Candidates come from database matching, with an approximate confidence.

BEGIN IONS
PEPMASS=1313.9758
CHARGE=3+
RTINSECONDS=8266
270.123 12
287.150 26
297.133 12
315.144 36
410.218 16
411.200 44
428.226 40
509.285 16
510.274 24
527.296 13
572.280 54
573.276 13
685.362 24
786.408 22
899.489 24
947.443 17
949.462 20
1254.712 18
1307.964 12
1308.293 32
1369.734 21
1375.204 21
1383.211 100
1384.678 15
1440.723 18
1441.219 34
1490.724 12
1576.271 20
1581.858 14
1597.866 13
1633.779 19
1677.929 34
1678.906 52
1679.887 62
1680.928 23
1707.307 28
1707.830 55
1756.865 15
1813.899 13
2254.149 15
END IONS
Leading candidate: QWIVFDGDVDPEWVENLNSVLDDNKLLTLPNGER
Chance of being right: 90%
PTMs: none
Chemical formula: C176H267N45O58
Mass error: -6.9 ppm
Matched intensity: 76%
Bond coverage: 15 of 33
Residues the ladder does not order: Q1-W2, G7-V9, P11-V14, E15-V20, L21-D22, N24-L26, P30-R34
Annotation: 1383.211 -> y_24++, 1679.887 -> y_15-NH3, 572.280 -> y_5, 1678.906 -> y_15-H2O, 411.200 -> b_3-NH3, 428.226 -> b_3, 315.144 -> b_2, 1441.219 -> y_25++ M+1, 1308.293 -> precursor-NH3+++, 1707.307 -> y_30++, 287.150 -> a_2, 899.489 -> y_8, 685.362 -> y_6, 510.274 -> b_4-NH3, 786.408 -> y_7, 1369.734 -> y_12, 1576.271 -> y_28++, 1633.779 -> y_29++, 1254.712 -> y_11, 1440.723 -> y_25++, 410.218 -> b_3-H2O, 509.285 -> b_4-H2O, 2254.149 -> y_20, 1756.865 -> y_31++, 527.296 -> b_4, 1597.866 -> y_14, 297.133 -> b_2-H2O, 1307.964 -> precursor-H2O+++

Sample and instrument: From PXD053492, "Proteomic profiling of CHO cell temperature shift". The sample comes from Cricetulus griseus. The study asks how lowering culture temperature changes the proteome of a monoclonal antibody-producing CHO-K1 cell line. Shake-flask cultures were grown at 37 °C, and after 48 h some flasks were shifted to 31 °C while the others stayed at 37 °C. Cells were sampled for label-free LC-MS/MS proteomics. Sample conditions: strain: CHO-K1 (monoclonal antibody producing); material: cells; medium: SFM-II; treatment: temperature shift to 31 °C. Proteins were digested with trypsin. Peptides were fragmented with HCD and the spectra were recorded on Orbitrap Eclipse.